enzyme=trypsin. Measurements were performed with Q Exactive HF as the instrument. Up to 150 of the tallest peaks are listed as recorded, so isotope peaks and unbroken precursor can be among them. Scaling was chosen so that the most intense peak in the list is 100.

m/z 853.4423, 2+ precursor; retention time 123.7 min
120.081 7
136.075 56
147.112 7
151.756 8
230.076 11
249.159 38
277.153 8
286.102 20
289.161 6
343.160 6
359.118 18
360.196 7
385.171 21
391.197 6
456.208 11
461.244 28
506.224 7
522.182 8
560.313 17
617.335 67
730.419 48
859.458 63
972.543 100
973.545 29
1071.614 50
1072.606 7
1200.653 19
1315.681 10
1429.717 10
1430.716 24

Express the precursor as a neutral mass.
Multiplying (m/z − 1.00728) by 2 gives a neutral mass of 1704.870 Da.

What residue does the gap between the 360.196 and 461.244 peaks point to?
A gap of 101.048 fits threonine (T), residue mass 101.048.

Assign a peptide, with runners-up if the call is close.
  YLNDEVIELGVTANR (99%)

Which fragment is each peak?
136.075,Y immonium
230.076,internal-ND
249.159,a(2)
277.153,b(2)
289.161,y(2)
343.160,internal-LND
359.118,internal-NDE
360.196,y(3)
391.197,b(3)
461.244,y(4)
506.224,b(4)
560.313,y(5)
617.335,y(6)
730.419,y(7)
859.458,y(8)
972.543,y(9)
973.545,y(9) M+1
1071.614,y(10)
1200.653,y(11)
1315.681,y(12)
1429.717,y(13)

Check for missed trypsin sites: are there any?
None present.

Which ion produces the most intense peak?
m/z 972.543 = y(9); the last 9 residues (IELGVTANR), charge 1+.